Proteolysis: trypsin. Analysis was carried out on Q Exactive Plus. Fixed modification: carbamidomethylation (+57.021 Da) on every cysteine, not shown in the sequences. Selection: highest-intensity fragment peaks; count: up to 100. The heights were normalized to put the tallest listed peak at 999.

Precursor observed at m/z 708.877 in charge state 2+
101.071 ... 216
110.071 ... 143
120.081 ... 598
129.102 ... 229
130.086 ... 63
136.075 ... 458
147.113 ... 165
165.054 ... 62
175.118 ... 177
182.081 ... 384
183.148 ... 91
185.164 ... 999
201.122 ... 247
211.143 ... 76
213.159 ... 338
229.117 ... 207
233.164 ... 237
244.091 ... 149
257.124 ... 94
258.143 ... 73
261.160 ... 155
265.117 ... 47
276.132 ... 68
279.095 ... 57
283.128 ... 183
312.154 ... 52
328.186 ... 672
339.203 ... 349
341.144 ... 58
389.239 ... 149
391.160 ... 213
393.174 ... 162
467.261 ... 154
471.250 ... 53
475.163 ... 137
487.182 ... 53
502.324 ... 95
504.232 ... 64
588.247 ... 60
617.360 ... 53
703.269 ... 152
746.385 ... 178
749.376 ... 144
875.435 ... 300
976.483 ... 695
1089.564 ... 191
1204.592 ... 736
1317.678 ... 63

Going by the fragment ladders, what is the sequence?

For precursor m/z 708.877 and charge 2+: neutral mass 1415.739 Da.

y ions in order from the C-terminus, measured from water plus a proton (19.018):
y1 147.113: +128.095 = K
y3 389.239: +242.126 = a gap that fits E + L/I, or K + N (order open)
y4 502.324: +113.085 = L/I
y6 746.385: +244.061 = a gap that fits D + E (order open)
y7 875.435: +129.050 = E
y8 976.483: +101.048 = T
y9 1089.564: +113.081 = L/I
y10 1204.592: +115.028 = D
y11 1317.678: +113.086 = L/I
Gap between the last y ion and the whole peptide (MH+): 99.07 = V

From a start of one proton (1.007), the b ions read from the N-terminal end:
b2 213.159: +212.152 = a gap that fits L/I + V (order open)
b3 328.186: +115.027 = D

Partial sequence: VLDLTE<244.061>L<242.126>K. Mass does not tell L from I, so L stands for either.

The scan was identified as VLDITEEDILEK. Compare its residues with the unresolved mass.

244.061 = ED (calculated 244.070)
242.126 = LE (calculated 242.127)
The peptide's calculated mass is 1415.740 Da.

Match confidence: very strong
Peak labels: [(147.11, "y1"), (389.24, "y3"), (502.32, "y4"), (746.39, "y6"), (875.44, "y7"), (976.48, "y8"), (1089.56, "y9"), (1204.59, "y10"), (1317.68, "y11"), (213.16, "b2"), (328.19, "b3"), (129.10, "y1-H2O"), (130.09, "y1-NH3"), (258.14, "y2-H2O"), (185.16, "a2"), (201.12, "int LD-CO"), (229.12, "int LD"), (475.16, "int TEED")]